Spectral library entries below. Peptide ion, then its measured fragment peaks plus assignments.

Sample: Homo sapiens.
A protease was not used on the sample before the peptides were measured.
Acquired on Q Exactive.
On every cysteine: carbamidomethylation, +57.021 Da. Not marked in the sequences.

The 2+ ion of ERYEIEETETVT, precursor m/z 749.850
102.056	22	a1
103.196	10	?
129.102	20	?
133.568	10	?
136.075	15	immonium Y
147.076	10	?
166.688	9	?
168.752	9	?
173.130	14	?
178.054	39	?
195.077	17	?
201.124	25	y2-18
213.089	13	?
221.635	10	?
231.096	22	ET internal
309.207	12	?
314.135	23	?
314.191	13	?
326.347	13	?
347.721	12	?
406.800	14	?
473.222	14	IEET internal
631.779	20	b10-18(2+)
691.338	20	b5
820.376	31	b6
851.280	17	?
949.432	44	b7
950.421	25	?
960.236	16	?
1050.481	18	b8
1179.513	27	b9
1236.554	28	?
1262.546	100	b10-18
1280.549	29	b10
Estimated probability: 99%